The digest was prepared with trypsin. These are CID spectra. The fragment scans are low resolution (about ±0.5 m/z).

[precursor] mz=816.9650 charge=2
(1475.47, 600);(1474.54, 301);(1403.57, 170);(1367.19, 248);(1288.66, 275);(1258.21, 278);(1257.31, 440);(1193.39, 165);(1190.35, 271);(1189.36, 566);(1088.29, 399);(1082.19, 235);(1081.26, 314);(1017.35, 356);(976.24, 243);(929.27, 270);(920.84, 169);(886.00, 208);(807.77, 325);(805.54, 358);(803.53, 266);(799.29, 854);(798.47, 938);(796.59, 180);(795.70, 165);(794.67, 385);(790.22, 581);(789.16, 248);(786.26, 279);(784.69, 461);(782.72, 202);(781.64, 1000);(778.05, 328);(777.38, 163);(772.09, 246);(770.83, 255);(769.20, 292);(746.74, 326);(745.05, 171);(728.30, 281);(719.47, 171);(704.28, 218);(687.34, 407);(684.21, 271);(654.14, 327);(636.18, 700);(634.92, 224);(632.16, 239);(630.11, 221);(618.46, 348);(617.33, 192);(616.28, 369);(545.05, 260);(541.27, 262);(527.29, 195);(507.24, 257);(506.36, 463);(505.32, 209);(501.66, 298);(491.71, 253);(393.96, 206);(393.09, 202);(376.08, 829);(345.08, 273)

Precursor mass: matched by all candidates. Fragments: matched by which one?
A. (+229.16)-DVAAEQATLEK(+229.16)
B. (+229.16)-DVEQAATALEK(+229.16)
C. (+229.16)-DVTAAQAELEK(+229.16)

Result: C, (+229.16)-DVTAAQAELEK(+229.16).

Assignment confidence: 99%
Peaks accounted for: 376.08 = y1 | 505.32 = y2 | 618.46 = y3 | 1017.35 = y7 | 1088.29 = y8 | 1189.36 = y9 | 1288.66 = y10 | 345.08 = b1 | 545.05 = b3 | 616.28 = b4 | 687.34 = b5 | 1257.31 = b10 | 929.27 = y6-17 | 527.29 = b3-18 | 807.77 = precursor-18^2 | 617.33 = b4 iso1 | 1190.35 = y9 iso1 | 1258.21 = b10 iso1